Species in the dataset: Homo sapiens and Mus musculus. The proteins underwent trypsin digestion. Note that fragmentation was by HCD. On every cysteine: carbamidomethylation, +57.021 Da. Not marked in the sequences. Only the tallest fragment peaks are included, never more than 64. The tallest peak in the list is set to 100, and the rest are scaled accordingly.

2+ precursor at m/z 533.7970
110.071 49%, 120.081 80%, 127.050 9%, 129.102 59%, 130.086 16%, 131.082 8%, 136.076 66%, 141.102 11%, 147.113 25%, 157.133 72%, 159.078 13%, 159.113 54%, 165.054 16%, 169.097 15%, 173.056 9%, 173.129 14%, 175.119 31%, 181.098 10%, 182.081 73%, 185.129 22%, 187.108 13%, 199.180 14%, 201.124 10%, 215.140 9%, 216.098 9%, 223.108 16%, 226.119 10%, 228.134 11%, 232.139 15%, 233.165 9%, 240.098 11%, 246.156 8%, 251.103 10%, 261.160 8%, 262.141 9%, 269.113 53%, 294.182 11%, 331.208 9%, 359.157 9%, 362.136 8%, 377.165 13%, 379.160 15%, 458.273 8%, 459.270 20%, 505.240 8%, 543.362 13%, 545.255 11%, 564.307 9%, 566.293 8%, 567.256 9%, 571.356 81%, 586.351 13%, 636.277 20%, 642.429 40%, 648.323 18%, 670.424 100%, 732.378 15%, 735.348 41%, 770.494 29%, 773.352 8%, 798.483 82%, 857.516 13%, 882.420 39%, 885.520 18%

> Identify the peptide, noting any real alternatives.
1. RLTSLVQSY, firm, 99%

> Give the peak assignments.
{"136.08": "imm(Y)", "182.08": "y1", "251.10": "y2-H2O", "269.11": "y2", "379.16": "y3-H2O", "458.27": "b4", "543.36": "a5", "571.36": "b5", "642.43": "a6", "670.42": "b6", "798.48": "b7", "857.52": "a8", "885.52": "b8"}
Probable co-eluting peptide: SVDKDPM(ox)LLSGTHVMEGSGR/4 at m/z 533.76, with y1 175.12, b2 187.11, y2 232.14, y5 505.24, b5 545.26, y6 636.28, y7 735.35